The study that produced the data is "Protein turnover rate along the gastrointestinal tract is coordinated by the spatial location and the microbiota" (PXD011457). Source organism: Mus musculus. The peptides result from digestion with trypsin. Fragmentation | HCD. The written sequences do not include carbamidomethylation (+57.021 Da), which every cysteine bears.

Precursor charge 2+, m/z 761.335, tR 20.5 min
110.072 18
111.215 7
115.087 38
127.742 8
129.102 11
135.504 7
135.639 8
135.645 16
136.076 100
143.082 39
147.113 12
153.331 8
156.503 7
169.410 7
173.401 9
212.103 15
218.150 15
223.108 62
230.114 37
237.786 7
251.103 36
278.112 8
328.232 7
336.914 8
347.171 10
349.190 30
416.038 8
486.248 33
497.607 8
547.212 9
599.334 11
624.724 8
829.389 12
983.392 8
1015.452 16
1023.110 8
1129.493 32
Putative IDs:
#1 AASYNGEDDLHMAK (99%)
Calculated mass: 1520.6566 Da
Bonds covered: 10 of 13
Neutral mass: 1520.655 Da
Stretches of unproven order: G6-E7
Peak identities:
110.07 imm H
115.09 a2
129.10 y1-H2O
136.08 imm Y
143.08 b2
147.11 y1
212.10 b3-H2O
218.15 y2
223.11 int(SY-CO)
230.11 b3
251.10 int(SY)
278.11 int(YN)
349.19 y3
486.25 y4
547.21 b6-NH3
599.33 y5
829.39 y7
1015.45 y9
1129.49 y10